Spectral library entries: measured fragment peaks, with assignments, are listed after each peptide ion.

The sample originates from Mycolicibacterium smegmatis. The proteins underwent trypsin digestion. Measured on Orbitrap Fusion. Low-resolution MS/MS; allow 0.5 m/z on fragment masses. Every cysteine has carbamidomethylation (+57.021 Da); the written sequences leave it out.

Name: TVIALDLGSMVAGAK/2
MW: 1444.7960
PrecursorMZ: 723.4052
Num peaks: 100
120.23 6
129.02 15
130.13 29 y1-NH3+
132.16 33
136.14 16
141.12 7
147.06 7 y1+
157.15 11
159.08 48
169.05 12
170.05 8
171.01 7
173.18 70 a2+
175.11 26
183.20 6 b2-H2O+
185.17 25
187.08 98
188.11 9
197.21 9
199.11 14
201.05 76 b2+
202.14 7
209.14 6
213.09 13
215.15 6
227.11 14
228.28 7
229.15 6
230.13 50
242.34 11
244.10 16
245.09 9
258.10 100
270.12 19
272.19 20
275.13 19 y3+
300.17 38
314.26 24 b3+
316.11 27
341.22 15
346.22 24 y4+
367.18 12 b4-H2O+
373.02 14
385.26 28 b4+
387.25 29
413.22 19
414.27 11
428.36 10
457.50 10
473.30 10
481.77 10
489.27 10
496.21 11
512.23 11
515.26 24
527.89 12
545.18 12
559.05 9
570.91 10
572.32 10
606.59 10
616.26 29
617.32 12
644.27 8
663.44 16 y7+
670.31 7
679.32 16
681.52 7
687.39 56
688.42 21
720.46 28 y8+
753.12 11
758.24 10
785.47 8
790.22 11
802.37 39
803.36 20
807.26 8
833.60 19 y9+
873.44 65
874.44 33
885.39 7
920.41 9
921.40 6
945.38 8
948.50 37 y10+
949.39 9 y10+ isotope
1009.28 6
1034.56 9
1059.50 80
1060.58 32
1061.61 21 y11+
1085.51 6
1132.63 27 y12+
1133.61 9 y12+ isotope
1146.66 6
1170.66 9
1188.56 42
1189.52 22
1245.65 7 y13+
P(correct): 0.99